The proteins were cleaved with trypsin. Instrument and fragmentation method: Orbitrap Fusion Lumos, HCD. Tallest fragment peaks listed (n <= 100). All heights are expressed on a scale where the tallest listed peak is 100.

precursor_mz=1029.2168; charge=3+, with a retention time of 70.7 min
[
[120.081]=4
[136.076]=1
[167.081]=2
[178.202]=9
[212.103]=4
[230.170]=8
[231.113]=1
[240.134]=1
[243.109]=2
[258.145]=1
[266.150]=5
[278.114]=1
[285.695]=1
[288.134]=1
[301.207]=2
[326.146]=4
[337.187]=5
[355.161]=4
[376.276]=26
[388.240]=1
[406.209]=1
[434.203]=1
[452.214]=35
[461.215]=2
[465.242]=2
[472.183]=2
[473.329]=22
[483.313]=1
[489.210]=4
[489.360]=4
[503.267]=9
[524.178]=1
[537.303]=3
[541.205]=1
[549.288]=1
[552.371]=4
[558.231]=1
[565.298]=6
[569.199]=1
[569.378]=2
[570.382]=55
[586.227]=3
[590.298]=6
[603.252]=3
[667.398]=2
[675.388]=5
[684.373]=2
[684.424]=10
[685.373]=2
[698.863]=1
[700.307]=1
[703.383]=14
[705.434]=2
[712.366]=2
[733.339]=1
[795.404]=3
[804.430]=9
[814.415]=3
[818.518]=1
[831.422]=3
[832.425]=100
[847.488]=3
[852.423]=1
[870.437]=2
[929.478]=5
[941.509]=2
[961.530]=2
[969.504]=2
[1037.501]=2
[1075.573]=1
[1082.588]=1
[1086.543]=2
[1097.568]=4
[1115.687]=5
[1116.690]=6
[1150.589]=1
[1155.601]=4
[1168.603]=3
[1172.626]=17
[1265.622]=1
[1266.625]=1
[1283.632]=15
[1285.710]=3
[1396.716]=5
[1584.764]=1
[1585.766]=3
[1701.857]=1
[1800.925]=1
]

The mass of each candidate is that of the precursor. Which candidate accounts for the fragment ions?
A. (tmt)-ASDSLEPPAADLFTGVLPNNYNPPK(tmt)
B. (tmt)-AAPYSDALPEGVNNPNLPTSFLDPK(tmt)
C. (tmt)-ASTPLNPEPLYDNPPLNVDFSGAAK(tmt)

The peptide is (tmt)-ASDSLEPPAADLFTGVLPNNYNPPK(tmt) (A).

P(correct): 99%
Peaks accounted for: b6 832.425, y3 570.382, internal-PPAAD 452.214, y1 376.276, y2 473.329, y8 1172.626, b11 1283.632, b5 703.383, y4 684.424, a6 804.430, b3 503.267, tag ion 230.170, b4 590.298, internal-PPAADL 565.298, b7 929.478, internal-PPAA 337.187, internal-PPA 266.150, b12 1396.716, a5 675.388, internal-PNN 326.146, y8-NH3 1155.601, b9 1097.568, internal-PN 212.103, internal-PAAD 355.161, y3-H2O 552.371, immonium F 120.081, internal-PNNY 489.210, internal-PNNYN 603.252, b6-H2O 814.415, b10 1168.603, y9 1285.710, y5 847.488, b5-H2O 685.373, y6 961.530, y10-NH3++ 684.373, y4-NH3 667.398, b1 301.207, b11-H2O M+1 1266.625, b11-H2O 1265.622, immonium Y 136.076, internal-TGV 258.145, y3++ 285.695, internal-PNNYNP 700.307, y7 1075.573, internal-NY 278.114, b2 388.240, b15 1701.857, internal-PAA 240.134, b10-H2O 1150.589, b16 1800.925